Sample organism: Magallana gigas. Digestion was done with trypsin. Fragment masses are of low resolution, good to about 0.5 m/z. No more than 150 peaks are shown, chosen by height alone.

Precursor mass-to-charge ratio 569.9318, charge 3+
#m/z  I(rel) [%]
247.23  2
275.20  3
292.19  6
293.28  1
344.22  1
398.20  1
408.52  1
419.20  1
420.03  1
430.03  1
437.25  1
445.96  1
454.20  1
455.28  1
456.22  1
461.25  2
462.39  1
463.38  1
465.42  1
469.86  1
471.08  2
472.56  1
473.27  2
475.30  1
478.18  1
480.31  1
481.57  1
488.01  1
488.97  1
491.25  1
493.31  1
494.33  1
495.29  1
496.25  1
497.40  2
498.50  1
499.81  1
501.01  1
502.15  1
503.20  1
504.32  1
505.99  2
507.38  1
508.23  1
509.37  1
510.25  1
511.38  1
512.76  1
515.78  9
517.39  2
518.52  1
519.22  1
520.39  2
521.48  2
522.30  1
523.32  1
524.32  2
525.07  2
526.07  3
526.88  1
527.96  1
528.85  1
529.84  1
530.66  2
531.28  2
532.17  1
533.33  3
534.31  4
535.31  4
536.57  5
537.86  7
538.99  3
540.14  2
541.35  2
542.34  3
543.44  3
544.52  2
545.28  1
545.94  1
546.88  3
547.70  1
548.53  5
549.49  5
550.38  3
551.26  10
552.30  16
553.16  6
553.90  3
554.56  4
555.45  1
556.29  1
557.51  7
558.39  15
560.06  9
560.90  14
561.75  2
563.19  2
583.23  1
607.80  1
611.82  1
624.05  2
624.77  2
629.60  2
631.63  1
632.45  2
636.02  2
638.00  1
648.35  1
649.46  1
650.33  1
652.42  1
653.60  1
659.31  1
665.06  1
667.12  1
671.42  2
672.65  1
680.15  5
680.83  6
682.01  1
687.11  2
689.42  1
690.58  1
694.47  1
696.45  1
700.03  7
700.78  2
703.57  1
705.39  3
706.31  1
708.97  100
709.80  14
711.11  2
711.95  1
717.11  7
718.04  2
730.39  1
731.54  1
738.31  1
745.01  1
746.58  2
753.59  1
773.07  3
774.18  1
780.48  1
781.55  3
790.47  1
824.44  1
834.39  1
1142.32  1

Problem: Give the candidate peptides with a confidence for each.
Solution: YKGPGGGEQEEDGEKK [0.99]

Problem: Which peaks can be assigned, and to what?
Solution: 292.19 is b2+, 461.25 is y4+, 462.39 is y4+ M+1, 515.78 is y15+++, 542.34 is b6-H2O+, 560.06 is b6+, 705.39 is y6+, 706.31 is y6+ M+1, 708.97 is y14++, 781.55 is b15++

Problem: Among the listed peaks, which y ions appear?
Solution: y4, y6, y14 and y15.